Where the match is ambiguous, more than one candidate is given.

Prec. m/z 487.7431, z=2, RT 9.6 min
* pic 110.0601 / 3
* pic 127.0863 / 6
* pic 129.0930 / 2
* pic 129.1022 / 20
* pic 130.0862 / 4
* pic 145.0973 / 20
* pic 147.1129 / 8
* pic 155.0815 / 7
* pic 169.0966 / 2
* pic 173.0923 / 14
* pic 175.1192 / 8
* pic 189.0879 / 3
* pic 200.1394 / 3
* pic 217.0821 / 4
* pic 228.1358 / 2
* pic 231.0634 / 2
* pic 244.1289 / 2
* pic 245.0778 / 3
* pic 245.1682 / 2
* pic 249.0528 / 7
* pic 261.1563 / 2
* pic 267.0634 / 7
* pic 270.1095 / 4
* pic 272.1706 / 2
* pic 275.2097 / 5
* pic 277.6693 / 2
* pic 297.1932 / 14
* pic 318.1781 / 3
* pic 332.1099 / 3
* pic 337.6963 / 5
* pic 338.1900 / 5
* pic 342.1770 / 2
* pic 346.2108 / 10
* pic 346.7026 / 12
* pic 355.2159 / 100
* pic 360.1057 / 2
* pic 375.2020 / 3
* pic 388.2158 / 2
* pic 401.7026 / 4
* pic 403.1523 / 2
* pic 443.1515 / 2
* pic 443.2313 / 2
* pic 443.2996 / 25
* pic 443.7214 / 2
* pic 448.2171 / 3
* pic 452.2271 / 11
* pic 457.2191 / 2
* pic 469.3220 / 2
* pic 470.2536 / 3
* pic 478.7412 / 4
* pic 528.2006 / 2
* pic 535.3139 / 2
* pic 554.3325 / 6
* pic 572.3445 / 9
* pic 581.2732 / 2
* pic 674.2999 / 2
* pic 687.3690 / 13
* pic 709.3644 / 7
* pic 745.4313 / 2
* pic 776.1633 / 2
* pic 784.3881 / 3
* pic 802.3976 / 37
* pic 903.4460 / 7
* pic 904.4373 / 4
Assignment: ATDDEPAKK (confidence 99%)
Molecular formula: C40H67N11O17 | Calculated monoisotopic mass: 973.4716 Da | Mass error: +0.0 ppm | Cleavages seen: 7 of 8 | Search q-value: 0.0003 | From protein: Large ribosomal subunit protein uL22 (RpL17, Q9W3W8) | Residues: 160-168 | Taxon: Drosophila melanogaster | Measured neutral mass: 973.472 Da | Order not shown by the fragments: P6-A7
Ion assignments: y1-H2O = 129.1022, y1-NH3 = 130.0862, a2 = 145.0973, y1 = 147.1129, b2-H2O = 155.0815, internal PA = 169.0966, b2 = 173.0923, internal TD-CO = 189.0879, internal AK = 200.1394, internal TD = 217.0821, internal DD = 231.0634, internal DE = 245.0778, b3-H2O = 270.1095, y2 = 275.2097, y5-H2O^2+ = 277.6693, internal PAK = 297.1932, internal TDD = 332.1099, internal DDE = 360.1057, y7^2+ = 401.7026, b4 = 403.1523, y4 = 443.2996, y8^2+ = 452.2271, prec-H2O^2+ = 478.7412, y5-H2O = 554.3325, y5 = 572.3445, y6 = 687.3690, y7-H2O = 784.3881, y7 = 802.3976, y8 = 903.4460

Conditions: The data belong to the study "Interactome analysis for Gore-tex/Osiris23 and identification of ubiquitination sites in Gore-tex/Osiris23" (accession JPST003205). The sample is from Drosophila melanogaster. The study asks how the ER protein Gore-tex/Osiris23 (Gox) drives nanopore formation in Drosophila olfactory hair cuticle through ER-phagy and endocytosis. Affinity purification mass spectrometry of tagged Gox expressed in S2 cells was used to find interacting proteins, and a PTM analysis mapped Gox ubiquitination sites. The sample: strain: Schneider 2 (S2) cells; material: cultured cells; medium: Sf-900II serum-free medium. Digestion was done with trypsin.